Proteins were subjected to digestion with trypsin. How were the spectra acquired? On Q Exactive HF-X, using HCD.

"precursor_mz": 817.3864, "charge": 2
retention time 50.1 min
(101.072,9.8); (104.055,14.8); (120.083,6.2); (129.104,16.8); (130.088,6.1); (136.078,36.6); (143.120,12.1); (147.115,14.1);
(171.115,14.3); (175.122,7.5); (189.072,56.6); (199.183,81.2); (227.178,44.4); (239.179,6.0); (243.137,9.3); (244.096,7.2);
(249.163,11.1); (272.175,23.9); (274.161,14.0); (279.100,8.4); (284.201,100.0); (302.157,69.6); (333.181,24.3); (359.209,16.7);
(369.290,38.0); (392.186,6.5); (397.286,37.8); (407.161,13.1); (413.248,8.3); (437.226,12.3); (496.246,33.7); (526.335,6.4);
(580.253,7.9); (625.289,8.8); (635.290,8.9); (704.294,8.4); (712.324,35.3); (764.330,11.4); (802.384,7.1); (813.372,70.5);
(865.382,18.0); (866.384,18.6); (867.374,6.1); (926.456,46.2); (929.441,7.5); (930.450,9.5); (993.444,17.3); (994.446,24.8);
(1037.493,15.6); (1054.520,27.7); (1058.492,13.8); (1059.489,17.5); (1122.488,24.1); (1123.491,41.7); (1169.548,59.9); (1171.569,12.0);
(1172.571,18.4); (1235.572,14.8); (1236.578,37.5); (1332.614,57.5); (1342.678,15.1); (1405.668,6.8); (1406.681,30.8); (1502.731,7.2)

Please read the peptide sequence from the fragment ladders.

Precursor at m/z 817.3864 and 2+, hence neutral mass 1632.758 Da.

y series (read from the C-terminus; start 19.018, water plus a proton):
y1 147.115: +128.097 = K
y ion 333.181: +186.066 = a mass that would fit W, or A + D, or E + G
y ion 496.246: +163.065 = Y
y ion 625.289: +129.043 = E
y ion 712.324: +87.035 = S
y ion 813.372: +101.048 = T
y ion 926.456: +113.084 = L/I
y ion 1054.520: +128.064 = Q
y ion 1169.548: +115.028 = D
y ion 1332.614: +163.066 = Y
y ion 1502.731: +170.117 = a mass that would fit A + V, or G + L/I
Last y -> MH+ (whole peptide): 131.03 = M

From the N-terminus, the b series, with one proton (1.007) as its origin:
b2 189.072: +188.065 = a mass that would fit G + M, or S + T
b3 302.157: +113.085 = L/I
b5 580.253: +278.096 = a mass that would fit D + Y, or F + M

Across the two ladders, b 189.072 to the complement of y 1502.731: 57.03 = G

Combined: MGLYDQLTSEY(186.066 Da)K. These steps give only the mass of each gap. Any L could be I.

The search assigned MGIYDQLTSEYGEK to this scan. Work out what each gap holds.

The gap of 186.066 is GE, calculated 186.064.
Its calculated mass is 1632.734 Da, and the precursor gives 1632.758.

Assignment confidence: 0.99
Fragment matches: 147.12 [y1 +K]; 333.18 [y3 +GE]; 496.25 [y4 +Y]; 625.29 [y5 +E]; 712.32 [y6 +S]; 813.37 [y7 +T]; 926.46 [y8 +L]; 1054.52 [y9 +Q]; 1169.55 [y10 +D]; 1332.61 [y11 +Y]; 1502.73 [y13 +GI]; 189.07 [b2 +MG]; 302.16 [b3 +I]; 580.25 [b5 +YD]; 129.10 [y1-H2O]; 130.09 [y1-NH3]; 1037.49 [y9-NH3]; 274.16 [a3]; 143.12 [int(GI-CO)]; 171.12 [int(GI)]; 244.10 [int(DQ)]; 279.10 [int(YD)]; 392.19 [int(IYD)]; 407.16 [int(YDQ)]; 101.07 [imm(Q)]; 104.06 [imm(M)]; 136.08 [imm(Y)]